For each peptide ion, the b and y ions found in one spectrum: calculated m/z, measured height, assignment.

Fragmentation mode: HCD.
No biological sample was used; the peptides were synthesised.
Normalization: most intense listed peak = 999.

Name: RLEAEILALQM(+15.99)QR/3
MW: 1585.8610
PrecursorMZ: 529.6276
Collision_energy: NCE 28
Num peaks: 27
175.119 36 y1
289.639 58 y4++
300.161 14 b5++
303.178 70 y2
346.181 150 y5++
356.703 81 b6++
381.700 77 y6++
399.235 14 b3
413.245 190 b7++
438.242 56 y7++
448.764 91 b8++
450.213 195 y3
470.272 26 b4
494.784 7 y8++
505.306 6 b9++
578.271 546 y4
599.315 480 b5
642.853 18 b11++
691.356 423 y5
712.399 999 b6
762.393 537 y6
825.483 334 b7
875.477 115 y7
896.520 426 b8
988.561 7 y8
1009.604 50 b9
1137.663 10 b10

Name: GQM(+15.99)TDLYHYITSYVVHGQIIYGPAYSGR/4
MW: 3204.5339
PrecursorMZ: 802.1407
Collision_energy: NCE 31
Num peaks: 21
175.119 84 y1
186.087 532 b2
319.172 165 y3
325.666 263 y6++
553.273 225 y5
650.326 420 y6
707.347 675 y7
709.862 313 y13++
870.410 999 y8
890.462 106 y16++
983.495 315 y9
984.502 488 y18++
1007.492 137 y26+++
1055.489 112 b18++
1096.579 159 y10
1112.031 136 b19++
1122.576 146 y20++
1168.573 138 b20++
1224.637 145 y11
1281.659 291 y12
1418.718 239 y13

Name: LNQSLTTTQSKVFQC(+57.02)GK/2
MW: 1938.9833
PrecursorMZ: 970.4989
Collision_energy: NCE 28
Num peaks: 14
147.113 194 y1
356.193 199 b3
364.165 459 y3
443.225 216 b4
639.292 560 y5
792.906 225 y14++
856.935 286 y15++
953.487 427 y8
1081.546 240 y9
1182.594 473 y10
1283.641 648 y11
1384.689 999 y12
1448.774 224 b13
1584.805 326 y14

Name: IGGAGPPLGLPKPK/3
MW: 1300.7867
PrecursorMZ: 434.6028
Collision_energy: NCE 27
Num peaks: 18
147.113 57 y1
171.113 22 b2
228.134 19 b3
235.160 160 y4++
244.166 445 y2
291.702 22 y5++
320.213 42 y6++
372.261 33 y3
453.246 999 b6
469.313 859 y4
550.298 37 b7
582.397 103 y5
639.419 732 y6
663.382 32 b8
720.404 385 b9
752.503 142 y7
833.488 18 b10
849.556 68 y8

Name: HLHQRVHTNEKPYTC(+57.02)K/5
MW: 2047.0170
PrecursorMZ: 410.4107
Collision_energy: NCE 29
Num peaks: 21
147.113 227 y1
194.608 275 b3++
251.150 723 b2
303.504 320 b7+++
307.143 492 y2
334.657 999 y5++
336.688 225 b5++
337.186 305 b8+++
375.200 142 b9+++
380.850 288 y9+++
408.191 923 y3
418.215 346 b10+++
454.752 951 b7++
493.264 197 b12+++
520.247 643 y8++
554.279 265 y13+++
562.297 211 b9++
570.771 167 y9++
571.254 595 y4
626.818 232 b10++
668.307 940 y5

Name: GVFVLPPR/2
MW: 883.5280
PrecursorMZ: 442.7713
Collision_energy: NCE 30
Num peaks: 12
157.097 111 b2
175.119 153 y1
241.658 46 y4++
272.172 49 y2
304.166 399 b3
364.726 5 y6++
369.224 859 y3
403.234 85 b4
482.309 999 y4
516.318 7 b5
581.377 478 y5
728.445 385 y6

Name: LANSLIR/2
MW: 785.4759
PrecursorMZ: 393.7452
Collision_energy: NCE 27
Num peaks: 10
175.119 160 y1
185.128 253 b2
288.203 226 y2
299.171 21 b3
301.685 8 y5++
386.203 12 b4
401.287 567 y3
488.319 198 y4
602.362 999 y5
673.399 615 y6

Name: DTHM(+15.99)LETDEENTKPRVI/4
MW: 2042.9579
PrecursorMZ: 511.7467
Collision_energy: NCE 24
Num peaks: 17
132.102 68 y1
217.082 73 b2
251.092 18 b4++
307.634 31 b5++
372.155 197 b6++
422.679 59 b7++
434.561 93 y11+++
478.780 27 y8++
484.324 109 y4
501.176 106 b4
543.301 157 y9++
600.815 428 y10++
609.968 48 y15+++
614.260 150 b5
651.338 999 y11++
715.860 144 y12++
743.303 75 b6

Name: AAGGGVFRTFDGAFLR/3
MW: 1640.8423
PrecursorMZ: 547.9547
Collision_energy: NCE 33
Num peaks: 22
143.081 156 b2
175.119 54 y1
200.103 20 b3
253.658 3 y4++
257.124 7 b4
288.203 10 y2
314.146 6 b5
413.214 5 b6
413.216 5 y7++
435.271 19 y3
506.309 5 y4
541.791 16 y9++
563.330 157 y5
615.325 152 y10++
664.859 38 y11++
678.357 39 y6
693.370 91 y12++
721.881 160 y13++
750.391 999 y14++
785.910 150 y15++
825.425 13 y7
926.473 18 y8